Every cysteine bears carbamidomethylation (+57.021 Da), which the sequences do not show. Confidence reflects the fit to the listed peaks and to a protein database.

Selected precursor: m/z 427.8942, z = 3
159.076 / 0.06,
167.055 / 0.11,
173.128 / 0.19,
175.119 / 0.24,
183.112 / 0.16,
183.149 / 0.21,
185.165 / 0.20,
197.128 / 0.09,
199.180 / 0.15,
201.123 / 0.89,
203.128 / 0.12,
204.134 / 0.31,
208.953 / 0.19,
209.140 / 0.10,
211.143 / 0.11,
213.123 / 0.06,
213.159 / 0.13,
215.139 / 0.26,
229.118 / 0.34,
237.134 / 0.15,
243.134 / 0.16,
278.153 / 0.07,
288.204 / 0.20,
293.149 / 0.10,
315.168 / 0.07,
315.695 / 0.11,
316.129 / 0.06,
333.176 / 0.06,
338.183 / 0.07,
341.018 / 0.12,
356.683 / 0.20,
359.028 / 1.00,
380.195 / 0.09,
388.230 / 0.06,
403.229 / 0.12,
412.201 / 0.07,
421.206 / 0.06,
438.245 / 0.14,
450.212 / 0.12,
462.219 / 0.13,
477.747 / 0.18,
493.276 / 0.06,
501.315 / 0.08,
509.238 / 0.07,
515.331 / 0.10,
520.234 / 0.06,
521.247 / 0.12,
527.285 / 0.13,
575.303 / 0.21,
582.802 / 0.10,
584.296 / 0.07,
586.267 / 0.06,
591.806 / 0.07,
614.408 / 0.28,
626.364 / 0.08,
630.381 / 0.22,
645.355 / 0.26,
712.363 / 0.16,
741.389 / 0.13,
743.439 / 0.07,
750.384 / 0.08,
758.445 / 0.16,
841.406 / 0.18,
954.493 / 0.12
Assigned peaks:
a2: 201.123
b2: 229.118
y2: 204.134
y5: 575.303
y6^2: 356.683
y7: 841.406
y8^2: 477.747
y6: 712.363
y4: 462.219
y9^2: 527.285
y8: 954.493
y10-H2O^2: 582.802
int. LEH: 380.195
y7-H2O^2: 412.201
y3-H2O: 315.168
y10^2: 591.806
int. EHIE: 509.238
y7^2: 421.206
int. LEHI: 493.276
y3: 333.176
Interpretation: VEVLEHIEEGK
Probability: 99%
Next best: none in contention
Calculated mass: 1280.6612 Da
Precursor mass error: -0.4 ppm
Explained intensity: 35%
Bond coverage: 9 of 10
Organism: Aquifex aeolicus
Neutral mass: 1280.661 Da

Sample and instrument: Sample origin: Aquifex aeolicus. The sample: strain: VF5; material: cells; medium: SME mineral medium with thiosulfate under H2/CO2; time: late exponential phase; extract: total protein extract (5% SDS), S-Trap digestion. The proteins had been digested by trypsin. These are HCD spectra acquired on Q Exactive.